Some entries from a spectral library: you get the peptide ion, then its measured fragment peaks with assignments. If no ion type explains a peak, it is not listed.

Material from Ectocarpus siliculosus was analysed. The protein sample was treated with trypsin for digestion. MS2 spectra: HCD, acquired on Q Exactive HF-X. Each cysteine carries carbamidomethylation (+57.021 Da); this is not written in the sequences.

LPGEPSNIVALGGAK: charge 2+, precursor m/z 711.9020
102.055	15	E immonium
129.102	42	y1-H2O
130.087	11	y1-NH3
147.113	23	y1
183.149	38	a2
211.144	22	b2
268.165	13	b3
275.172	8	y3
284.124	85	internal-PGE
332.193	23	y4
397.212	48	b4
412.219	9	internal-PSNI
445.276	13	y5
513.801	23	y11++
615.383	22	y7
646.354	8	y14-H2O++
655.359	81	y14++
1026.594	100	y11
1212.656	27	y13
P(correct): 99%

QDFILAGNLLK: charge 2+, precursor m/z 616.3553
86.097	100	L/I immonium
87.056	6	N immonium
101.072	14	a1
120.081	77	F immonium
129.103	37	y1-H2O
130.087	11	y1-NH3
147.113	23	y1
216.098	8	a2
226.083	15	b2-H2O
227.066	8	b2-NH3
243.108	6	internal-AGN
244.093	29	b2
260.197	13	y2
356.193	11	internal-LAGN
373.153	11	b3-H2O
374.135	8	b3-NH3
391.162	23	b3
487.220	11	b4-NH3
544.348	19	y5
607.350	18	parent-H2O++
728.469	49	y7
988.615	11	y9
P(correct): 99%

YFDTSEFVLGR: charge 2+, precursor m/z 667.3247
102.056	5	E immonium
120.081	36	F immonium
136.076	100	Y immonium
175.119	20	y1
217.082	6	internal-DT
232.141	9	y2
263.105	4	internal-FD
283.145	75	a2
311.139	15	b2
345.225	11	y3
364.150	4	internal-FDT
426.165	9	b3
444.295	7	y4
591.362	15	y5
720.405	11	y6
807.435	21	y7
908.485	22	y8
1005.507	6	y9-H2O
1006.493	4	y9-NH3
1023.510	56	y9
1170.588	11	y10
P(correct): 99%

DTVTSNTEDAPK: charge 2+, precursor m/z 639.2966
102.055	5	E immonium
129.103	22	y1-H2O
130.087	4	y1-NH3
147.113	13	y1
173.129	16	internal-TV-CO
189.087	42	a2
199.072	39	b2-H2O
201.123	20	internal-TV
216.100	6	internal-NT
217.082	58	b2
226.155	6	y2-H2O
244.166	37	y2
298.140	57	b3-H2O
315.203	22	y3
316.151	10	b3
399.190	7	b4-H2O
417.200	10	b4
430.231	11	y4
522.257	6	y10-H2O++
559.272	6	y5
660.322	11	y6
774.364	19	y7
843.383	4	y8-H2O
844.369	7	y8-NH3
861.395	60	y8
944.426	7	y9-H2O
945.419	9	y9-NH3
962.442	100	y9
1061.510	18	y10
P(correct): 99%